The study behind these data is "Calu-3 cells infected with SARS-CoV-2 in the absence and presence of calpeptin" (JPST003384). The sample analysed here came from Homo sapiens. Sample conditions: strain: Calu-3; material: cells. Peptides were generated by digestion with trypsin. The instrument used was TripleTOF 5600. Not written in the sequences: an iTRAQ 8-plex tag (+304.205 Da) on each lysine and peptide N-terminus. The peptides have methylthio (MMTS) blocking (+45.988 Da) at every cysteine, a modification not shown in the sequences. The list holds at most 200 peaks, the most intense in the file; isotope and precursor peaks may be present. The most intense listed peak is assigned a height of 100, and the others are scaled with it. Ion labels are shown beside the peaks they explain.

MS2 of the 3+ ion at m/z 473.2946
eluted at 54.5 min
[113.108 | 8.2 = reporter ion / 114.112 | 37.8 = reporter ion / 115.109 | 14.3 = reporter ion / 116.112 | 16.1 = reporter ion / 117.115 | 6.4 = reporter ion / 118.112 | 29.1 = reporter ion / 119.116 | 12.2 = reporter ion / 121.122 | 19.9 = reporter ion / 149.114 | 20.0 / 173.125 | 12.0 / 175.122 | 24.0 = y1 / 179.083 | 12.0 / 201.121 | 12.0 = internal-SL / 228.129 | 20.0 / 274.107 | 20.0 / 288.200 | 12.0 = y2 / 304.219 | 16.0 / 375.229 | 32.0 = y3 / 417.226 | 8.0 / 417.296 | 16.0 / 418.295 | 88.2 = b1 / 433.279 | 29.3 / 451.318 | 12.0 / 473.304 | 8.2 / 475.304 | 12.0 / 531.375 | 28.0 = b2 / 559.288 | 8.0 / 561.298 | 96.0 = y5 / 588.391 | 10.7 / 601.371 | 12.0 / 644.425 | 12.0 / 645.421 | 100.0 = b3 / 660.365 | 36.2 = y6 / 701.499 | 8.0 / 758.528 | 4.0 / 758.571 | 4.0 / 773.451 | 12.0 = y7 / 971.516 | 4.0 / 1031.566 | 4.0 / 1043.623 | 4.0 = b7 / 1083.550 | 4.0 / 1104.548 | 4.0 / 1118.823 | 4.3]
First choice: LINLVGESLR
Chance of being right: 99%
Modifications: only the fixed ones; Elemental formula: C56[13C]7H112N17[15N]O18; Mass error: +0.9 ppm; Matched intensity: 69%; Protein's organism: Homo sapiens; Residues the ladder does not order: G6-E7